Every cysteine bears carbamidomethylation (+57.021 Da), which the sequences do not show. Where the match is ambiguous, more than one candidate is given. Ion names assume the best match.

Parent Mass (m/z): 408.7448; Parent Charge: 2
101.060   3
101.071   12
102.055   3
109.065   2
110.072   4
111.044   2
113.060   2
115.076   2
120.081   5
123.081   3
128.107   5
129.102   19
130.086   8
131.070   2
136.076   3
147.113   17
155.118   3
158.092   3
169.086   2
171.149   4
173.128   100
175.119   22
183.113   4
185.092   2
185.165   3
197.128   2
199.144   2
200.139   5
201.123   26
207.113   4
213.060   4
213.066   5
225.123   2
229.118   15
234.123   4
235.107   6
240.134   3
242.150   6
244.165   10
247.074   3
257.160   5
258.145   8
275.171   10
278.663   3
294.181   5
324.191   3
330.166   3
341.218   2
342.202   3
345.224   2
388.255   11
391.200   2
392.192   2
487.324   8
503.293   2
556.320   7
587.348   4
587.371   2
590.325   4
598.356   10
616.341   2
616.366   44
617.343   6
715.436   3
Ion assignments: 173.13 (a2) | 616.37 (y5) | 201.12 (b2) | 129.10 (y1-H2O) | 147.11 (y1) | 229.12 (int. EV) | 101.07 (imm(Q)) | 388.26 (y3) | 598.36 (y5-H2O) | 244.17 (y4 2+) | 275.17 (y2) | 487.32 (y4) | 258.15 (y2-NH3) | 130.09 (y1-NH3) | 242.15 (int. LQ) | 257.16 (y2-H2O) | 183.11 (b2-H2O) | 342.20 (int. IEV) | 102.06 (imm(E)) | 324.19 (int. IEV-H2O) | 330.17 (b3) | 341.22 (int. VLQ)
Leading candidate: SIEVLQK (confidence 0.50); TVEVLQK (confidence 0.20); ISEVLQK (confidence 0.05)
More than one peptide fits the precursor and some of the fragments.

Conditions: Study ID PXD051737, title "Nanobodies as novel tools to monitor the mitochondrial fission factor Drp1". The sample was taken from Homo sapiens. The sample: strain: U2OS; material: cell lysate pull-down (bound fraction); extract: nanotrap immunoprecipitation. Protease for the digest: trypsin. Spectra from Q Exactive HF. Where isotope peaks gave a fragment's charge, it was converted to its singly charged m/z.